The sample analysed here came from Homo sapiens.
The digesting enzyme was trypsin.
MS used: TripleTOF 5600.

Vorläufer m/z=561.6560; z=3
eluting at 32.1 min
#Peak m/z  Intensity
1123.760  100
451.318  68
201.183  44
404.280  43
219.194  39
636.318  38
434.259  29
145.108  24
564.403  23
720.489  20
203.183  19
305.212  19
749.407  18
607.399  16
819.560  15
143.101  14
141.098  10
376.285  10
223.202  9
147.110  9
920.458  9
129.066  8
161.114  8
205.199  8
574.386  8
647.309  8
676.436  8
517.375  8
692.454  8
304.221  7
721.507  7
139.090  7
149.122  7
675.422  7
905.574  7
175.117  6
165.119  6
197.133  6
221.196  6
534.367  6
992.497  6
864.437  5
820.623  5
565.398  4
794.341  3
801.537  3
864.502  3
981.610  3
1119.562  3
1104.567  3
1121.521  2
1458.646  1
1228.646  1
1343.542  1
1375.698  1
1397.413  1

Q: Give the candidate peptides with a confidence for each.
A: [+304.2054]-ESDLNGAQIK[+304.2054] [firm, 99%]

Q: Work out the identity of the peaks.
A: 305.21 = whole tag; 434.26 = b1; 451.32 = y1; 564.40 = y2; 636.32 = b3; 675.42 = y3-NH3; 692.45 = y3; 749.41 = b4; 920.46 = b6; 1119.56 = b8

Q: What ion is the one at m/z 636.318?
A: The peak at m/z 636.318 is b3: the first 3 residues (ESD), charge 1+.

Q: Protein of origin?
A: Lamin-B1 (LMNB1, P20700), residues 125 to 134.